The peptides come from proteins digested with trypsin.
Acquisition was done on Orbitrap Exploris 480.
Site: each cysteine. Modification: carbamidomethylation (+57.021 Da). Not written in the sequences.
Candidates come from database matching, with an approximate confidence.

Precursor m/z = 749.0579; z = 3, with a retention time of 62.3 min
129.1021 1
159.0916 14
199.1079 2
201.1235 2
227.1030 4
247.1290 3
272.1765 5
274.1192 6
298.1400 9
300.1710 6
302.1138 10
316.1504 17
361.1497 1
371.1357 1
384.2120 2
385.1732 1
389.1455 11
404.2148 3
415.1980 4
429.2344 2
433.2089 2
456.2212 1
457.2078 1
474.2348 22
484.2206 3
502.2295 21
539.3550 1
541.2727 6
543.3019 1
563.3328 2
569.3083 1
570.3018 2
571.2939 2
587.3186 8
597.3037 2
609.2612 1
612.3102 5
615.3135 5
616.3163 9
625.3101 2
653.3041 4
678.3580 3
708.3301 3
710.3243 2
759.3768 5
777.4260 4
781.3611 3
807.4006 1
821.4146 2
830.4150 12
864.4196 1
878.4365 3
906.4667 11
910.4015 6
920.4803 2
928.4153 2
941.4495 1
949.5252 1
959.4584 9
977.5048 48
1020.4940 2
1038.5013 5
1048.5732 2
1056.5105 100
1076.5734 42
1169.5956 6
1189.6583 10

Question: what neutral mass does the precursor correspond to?
Computed: 2244.152 Da. Method: (m/z − 1.00728) × 3.

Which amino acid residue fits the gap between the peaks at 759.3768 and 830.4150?
The interval measures 71.0382 and matches alanine (A), residue mass 71.0371.

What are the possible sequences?
  GVLVGHDVEAVIPEAFAHGAEK, confident, 99%

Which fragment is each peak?
1056.51 = y10 | 977.50 = b10 | 1076.57 = b11 | 830.42 = y8 | 906.47 = b9 | 1189.66 = b12 | 298.14 = int PEA | 959.46 = y9 | 1169.60 = y11 | 541.27 = y5 | 759.38 = y7 | 1038.50 = y10-H2O | 612.31 = y6 | 777.43 = b8 | 653.30 = int PEAFAH | 227.10 = int PE | 678.36 = b7 | 404.21 = y4 | 199.11 = int PE-CO | 1048.57 = a11 | 563.33 = b6 | 941.45 = y9-H2O | 129.10 = a2

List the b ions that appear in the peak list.
b6, b7, b8, b9, b10, b11 and b12.

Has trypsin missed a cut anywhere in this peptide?
Count: 0.